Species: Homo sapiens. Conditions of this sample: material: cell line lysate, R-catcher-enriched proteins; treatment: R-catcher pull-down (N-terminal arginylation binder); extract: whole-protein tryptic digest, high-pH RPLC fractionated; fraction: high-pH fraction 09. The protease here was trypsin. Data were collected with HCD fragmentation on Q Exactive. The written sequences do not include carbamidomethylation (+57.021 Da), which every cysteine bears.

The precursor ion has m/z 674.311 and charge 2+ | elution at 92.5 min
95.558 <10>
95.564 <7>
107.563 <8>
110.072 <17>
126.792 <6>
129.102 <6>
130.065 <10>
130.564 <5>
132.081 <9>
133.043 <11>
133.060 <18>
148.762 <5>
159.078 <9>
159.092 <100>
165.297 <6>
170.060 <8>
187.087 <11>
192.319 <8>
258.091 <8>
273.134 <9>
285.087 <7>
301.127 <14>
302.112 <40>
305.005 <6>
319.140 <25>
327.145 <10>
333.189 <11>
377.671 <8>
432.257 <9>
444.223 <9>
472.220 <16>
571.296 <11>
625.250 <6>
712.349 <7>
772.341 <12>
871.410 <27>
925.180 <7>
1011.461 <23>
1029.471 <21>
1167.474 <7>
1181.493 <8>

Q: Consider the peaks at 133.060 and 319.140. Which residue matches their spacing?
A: The residue matching the gap of 186.080 is tryptophan (W), residue mass 186.079.

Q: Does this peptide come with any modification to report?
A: No modifications to list.

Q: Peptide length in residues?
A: The peptide is 11 residues long.

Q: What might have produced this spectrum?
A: HYPCTLVGTWN (very high, 99%)

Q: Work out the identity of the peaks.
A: 133.060 is y1+; 319.140 is y2+; 301.127 is b2+; 772.341 is b6+; 871.410 is b7+; 1029.471 is b9+; 302.112 is y2-NH3+; 377.671 is b6-H2O++; 1011.461 is b9-H2O+; 273.134 is a2+; 258.091 is int(PC); 444.223 is int(VGTW); 472.220 is int(PCTL); 110.072 is imm(H); 133.043 is imm(C(cam)); 159.092 is imm(W)

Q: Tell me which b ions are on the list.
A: b2, b6, b7 and b9.

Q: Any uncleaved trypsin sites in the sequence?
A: Missed cleavages: none.

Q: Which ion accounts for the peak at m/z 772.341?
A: m/z 772.341 represents b6+, namely the first 6 residues (HYPCTL), charge 1+.